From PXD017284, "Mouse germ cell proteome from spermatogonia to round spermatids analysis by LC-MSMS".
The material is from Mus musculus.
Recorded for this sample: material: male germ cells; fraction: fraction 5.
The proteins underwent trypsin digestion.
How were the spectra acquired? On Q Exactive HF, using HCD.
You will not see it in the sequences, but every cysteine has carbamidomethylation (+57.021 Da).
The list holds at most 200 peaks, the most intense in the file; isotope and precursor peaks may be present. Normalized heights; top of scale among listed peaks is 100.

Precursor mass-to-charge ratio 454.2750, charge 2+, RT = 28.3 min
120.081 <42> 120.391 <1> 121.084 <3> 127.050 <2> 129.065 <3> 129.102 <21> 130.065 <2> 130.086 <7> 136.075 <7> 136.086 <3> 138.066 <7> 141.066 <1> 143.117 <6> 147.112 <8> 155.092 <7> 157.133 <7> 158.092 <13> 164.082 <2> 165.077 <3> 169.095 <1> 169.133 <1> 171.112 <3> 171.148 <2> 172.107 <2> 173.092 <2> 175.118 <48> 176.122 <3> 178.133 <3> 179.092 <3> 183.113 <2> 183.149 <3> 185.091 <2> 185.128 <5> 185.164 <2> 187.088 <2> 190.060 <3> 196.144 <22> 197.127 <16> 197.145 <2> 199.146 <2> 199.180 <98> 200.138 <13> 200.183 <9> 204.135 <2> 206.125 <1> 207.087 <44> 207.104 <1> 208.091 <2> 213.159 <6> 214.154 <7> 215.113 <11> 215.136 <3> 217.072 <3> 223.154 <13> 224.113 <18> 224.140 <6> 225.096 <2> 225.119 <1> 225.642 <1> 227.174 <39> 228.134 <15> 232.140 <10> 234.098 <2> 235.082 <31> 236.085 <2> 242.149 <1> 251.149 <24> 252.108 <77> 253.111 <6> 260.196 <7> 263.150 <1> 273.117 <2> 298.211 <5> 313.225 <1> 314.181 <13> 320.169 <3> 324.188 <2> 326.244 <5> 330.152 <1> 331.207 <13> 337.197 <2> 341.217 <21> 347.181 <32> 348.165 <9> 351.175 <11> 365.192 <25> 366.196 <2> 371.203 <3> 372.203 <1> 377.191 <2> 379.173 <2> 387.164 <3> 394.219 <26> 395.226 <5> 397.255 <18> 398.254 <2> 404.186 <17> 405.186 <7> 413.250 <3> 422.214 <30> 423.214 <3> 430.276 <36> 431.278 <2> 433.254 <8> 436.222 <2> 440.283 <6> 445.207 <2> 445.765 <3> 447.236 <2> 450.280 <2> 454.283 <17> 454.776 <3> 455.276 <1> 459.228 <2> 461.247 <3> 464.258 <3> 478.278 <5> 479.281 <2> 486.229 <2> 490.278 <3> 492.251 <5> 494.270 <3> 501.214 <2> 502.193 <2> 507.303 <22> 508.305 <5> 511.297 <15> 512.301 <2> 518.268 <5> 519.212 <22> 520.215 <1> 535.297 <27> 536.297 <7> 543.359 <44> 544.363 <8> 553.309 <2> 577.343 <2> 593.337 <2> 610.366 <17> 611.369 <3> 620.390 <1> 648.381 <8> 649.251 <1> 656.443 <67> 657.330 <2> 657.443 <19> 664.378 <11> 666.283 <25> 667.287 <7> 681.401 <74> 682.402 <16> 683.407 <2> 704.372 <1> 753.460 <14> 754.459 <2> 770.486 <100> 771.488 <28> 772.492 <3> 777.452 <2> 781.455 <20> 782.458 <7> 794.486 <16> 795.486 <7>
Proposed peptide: HNLIVVGR
Match probability: 0.99
Calculated monoisotopic mass: 906.5399 Da
Error: -4.9 ppm
Share of listed intensity explained: 40%
Protein: DNA damage-binding protein 2 (Ddb2, Q99J79)
Location: 348-355
Organism: Mus musculus
Residues whose order the peaks leave open: none
Matched peaks: 175.12 = y(1), 232.14 = y(2), 331.21 = y(3), 430.28 = y(4), 543.36 = y(5), 656.44 = y(6), 770.49 = y(7), 252.11 = b(2), 365.19 = b(3), 478.28 = b(4), 577.34 = b(5), 158.09 = y(1)-NH3, 215.11 = y(2)-NH3, 314.18 = y(3)-NH3, 413.25 = y(4)-NH3, 753.46 = y(7)-NH3, 234.10 = b(2)-H2O, 235.08 = b(2)-NH3, 347.18 = b(3)-H2O, 348.17 = b(3)-NH3, 461.25 = b(4)-NH3, 224.11 = a(2), 337.20 = a(3), 450.28 = a(4), 445.77 = p-NH3(2+), 326.24 = LIV internal, 341.22 = NLI internal, 440.28 = NLIV internal, 176.12 = y(1)+i, 236.09 = b(2)-NH3+i, 253.11 = b(2)+i, 366.20 = b(3)+i, 431.28 = y(4)+i, 479.28 = b(4)+i, 544.36 = y(5)+i, 657.44 = y(6)+i, 754.46 = y(7)-NH3+i, 771.49 = y(7)+i, 772.49 = y(7)+2i
Looks chimeric with: LLAVNHLK, 2+, precursor 454.29. Ions: 147.11 = y(1), 227.17 = b(2), 260.20 = y(2), 298.21 = b(3), 397.26 = y(3), 511.30 = y(4), 610.37 = y(5), 648.38 = b(6), 681.40 = y(6), 794.49 = y(7)